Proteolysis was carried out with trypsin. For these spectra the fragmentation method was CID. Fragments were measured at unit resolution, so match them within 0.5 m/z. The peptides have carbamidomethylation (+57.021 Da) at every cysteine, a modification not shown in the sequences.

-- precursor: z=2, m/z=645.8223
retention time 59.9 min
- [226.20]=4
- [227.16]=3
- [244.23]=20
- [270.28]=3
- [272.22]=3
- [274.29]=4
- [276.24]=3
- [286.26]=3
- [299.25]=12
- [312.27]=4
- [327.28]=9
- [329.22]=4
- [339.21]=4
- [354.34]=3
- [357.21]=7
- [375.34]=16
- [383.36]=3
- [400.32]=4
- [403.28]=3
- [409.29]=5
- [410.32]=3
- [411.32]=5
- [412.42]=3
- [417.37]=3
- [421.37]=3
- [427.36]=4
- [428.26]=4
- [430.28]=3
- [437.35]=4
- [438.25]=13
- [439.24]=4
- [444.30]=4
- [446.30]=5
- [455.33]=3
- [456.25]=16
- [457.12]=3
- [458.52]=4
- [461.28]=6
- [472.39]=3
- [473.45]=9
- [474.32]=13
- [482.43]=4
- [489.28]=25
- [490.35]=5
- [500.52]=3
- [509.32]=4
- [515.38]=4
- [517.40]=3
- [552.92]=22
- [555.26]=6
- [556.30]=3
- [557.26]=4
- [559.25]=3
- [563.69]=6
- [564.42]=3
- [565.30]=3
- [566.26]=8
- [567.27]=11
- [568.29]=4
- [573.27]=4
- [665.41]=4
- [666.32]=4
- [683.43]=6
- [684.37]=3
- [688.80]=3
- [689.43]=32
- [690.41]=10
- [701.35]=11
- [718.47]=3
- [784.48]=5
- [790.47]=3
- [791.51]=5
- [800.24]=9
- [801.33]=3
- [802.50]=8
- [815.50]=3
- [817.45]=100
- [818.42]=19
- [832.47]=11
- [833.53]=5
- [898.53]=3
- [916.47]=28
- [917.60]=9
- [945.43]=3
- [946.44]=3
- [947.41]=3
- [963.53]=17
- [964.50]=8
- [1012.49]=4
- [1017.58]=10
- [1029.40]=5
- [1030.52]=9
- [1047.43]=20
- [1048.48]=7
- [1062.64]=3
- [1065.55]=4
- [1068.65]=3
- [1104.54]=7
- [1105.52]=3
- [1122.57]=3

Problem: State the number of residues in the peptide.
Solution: Residues: 12.

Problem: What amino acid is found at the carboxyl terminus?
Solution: Lysine (K).

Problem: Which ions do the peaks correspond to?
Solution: 244.23 = y2, 489.28 = y4, 689.43 = y6, 817.45 = y7, 1017.58 = y9, 1104.54 = y10, 552.92 = y10^2+, 474.32 = b5, 701.35 = b7, 802.50 = b8, 1047.43 = b10, 226.20 = y2-H2O, 573.27 = y5-NH3, 456.25 = b5-H2O, 683.43 = b7-H2O, 784.48 = b8-H2O, 1030.52 = b10-NH3, 446.30 = a5, 375.34 = y3 or b4, 916.47 = b9 or y8, 457.12 = b5-H2O isotope, 490.35 = y4 isotope, 690.41 = y6 isotope, 818.42 = y7 isotope, 1048.48 = b10 isotope, 1105.52 = y10 isotope

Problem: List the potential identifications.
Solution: GESTVQVTNMPK
Assignment confidence: 0.99
Lower-ranked matches: none in contention

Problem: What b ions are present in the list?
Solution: b5, b7, b8 and b10.

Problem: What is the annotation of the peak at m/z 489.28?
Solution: mz=489.28; ion=y4; description=the last 4 residues (NMPK), charge 1+